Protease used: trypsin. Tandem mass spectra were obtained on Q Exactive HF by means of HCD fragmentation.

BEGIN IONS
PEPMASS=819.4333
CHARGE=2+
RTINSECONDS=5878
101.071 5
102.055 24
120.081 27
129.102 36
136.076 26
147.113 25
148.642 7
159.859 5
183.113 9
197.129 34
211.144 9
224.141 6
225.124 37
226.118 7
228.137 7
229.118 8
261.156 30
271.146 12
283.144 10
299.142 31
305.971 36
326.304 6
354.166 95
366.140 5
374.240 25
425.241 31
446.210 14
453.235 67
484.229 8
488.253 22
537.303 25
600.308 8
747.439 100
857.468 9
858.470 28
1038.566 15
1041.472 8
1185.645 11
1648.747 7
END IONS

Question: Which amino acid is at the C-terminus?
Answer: That is lysine (K).

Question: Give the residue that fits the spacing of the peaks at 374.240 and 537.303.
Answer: The gap equals 163.063 and corresponds to tyrosine (Y), which has a residue mass of 163.063.

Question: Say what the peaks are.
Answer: y1 at 147.113, y3 at 374.240, y4 at 537.303, y6 at 747.439, y8 at 1038.566, b2 at 225.124, b3 at 354.166, b4 at 453.235, b5 at 600.308, y1-H2O at 129.102, y7-NH3 at 858.470, a2 at 197.129, a4 at 425.241, internal-PL at 211.144, internal-QP at 226.118, internal-EV at 229.118, internal-PLYN at 488.253, imm. Q at 101.071, imm. E at 102.055, imm. F at 120.081, imm. Y at 136.076

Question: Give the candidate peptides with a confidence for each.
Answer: [Gln->pyro-Glu]-QIEVFYQPLYNIK
Est. probability: 0.98

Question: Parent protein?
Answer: Diguanylate kinase signaling protein (CD630_14210, Q18BU3), residues 223 to 235.